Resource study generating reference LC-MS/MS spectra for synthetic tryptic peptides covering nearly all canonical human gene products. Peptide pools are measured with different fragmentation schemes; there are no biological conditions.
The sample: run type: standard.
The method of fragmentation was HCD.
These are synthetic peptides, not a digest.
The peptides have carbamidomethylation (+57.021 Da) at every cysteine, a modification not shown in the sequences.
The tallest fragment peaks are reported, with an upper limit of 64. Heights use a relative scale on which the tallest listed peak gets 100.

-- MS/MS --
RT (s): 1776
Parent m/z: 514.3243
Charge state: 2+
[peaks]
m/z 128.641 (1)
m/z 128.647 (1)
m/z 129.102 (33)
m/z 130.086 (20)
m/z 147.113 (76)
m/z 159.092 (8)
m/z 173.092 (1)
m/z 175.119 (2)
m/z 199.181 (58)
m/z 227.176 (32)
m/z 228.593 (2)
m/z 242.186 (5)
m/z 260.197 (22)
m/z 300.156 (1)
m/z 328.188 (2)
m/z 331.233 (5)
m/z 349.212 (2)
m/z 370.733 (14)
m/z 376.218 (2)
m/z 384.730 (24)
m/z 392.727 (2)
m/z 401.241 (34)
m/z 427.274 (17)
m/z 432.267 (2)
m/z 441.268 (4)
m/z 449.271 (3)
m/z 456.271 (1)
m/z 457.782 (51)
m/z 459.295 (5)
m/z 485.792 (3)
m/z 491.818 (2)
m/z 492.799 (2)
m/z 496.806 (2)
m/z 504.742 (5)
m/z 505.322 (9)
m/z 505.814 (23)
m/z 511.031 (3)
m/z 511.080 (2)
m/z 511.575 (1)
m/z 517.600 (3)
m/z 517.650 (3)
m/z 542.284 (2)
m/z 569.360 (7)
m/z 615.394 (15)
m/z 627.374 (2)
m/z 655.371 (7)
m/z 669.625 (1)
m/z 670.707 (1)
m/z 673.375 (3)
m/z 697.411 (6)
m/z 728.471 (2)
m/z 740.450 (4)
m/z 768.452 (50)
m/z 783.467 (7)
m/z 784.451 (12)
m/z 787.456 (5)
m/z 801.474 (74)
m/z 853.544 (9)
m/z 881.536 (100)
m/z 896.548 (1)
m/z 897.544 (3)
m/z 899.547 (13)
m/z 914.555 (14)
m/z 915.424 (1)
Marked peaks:
  147.113 y1 +K
  260.197 y2 +L
  331.233 y3 +A
  459.295 y4 +Q
  615.394 y5 +R
  801.474 y6 +W
  401.241 y6^2+
  914.555 y7 +L
  457.782 y7^2+
  227.176 b2 +IL
  569.360 b4 +WR
  697.411 b5 +Q
  349.212 b5^2+
  768.452 b6 +A
  384.730 b6^2+
  881.536 b7 +L
  441.268 b7^2+
  129.102 y1-18
  130.086 y1-17
  242.186 y2-18
  784.451 y6-17
  392.727 y6-17^2+
  449.271 y7-17^2+
  376.218 b6-17^2+
  432.267 b7-18^2+
  199.181 a2
  853.544 a7
  505.322 p-18^2+
  505.814 p-17^2+
  456.271 internal-LWR
  542.284 internal-WRQA
  159.092 imm. W
Candidate sequences:
1) ILWRQALK - confident
Precursor mass error: +0.2 ppm
Bonds covered: 7 of 7
Observed mass: 1026.634 Da
Residues the ladder does not order: none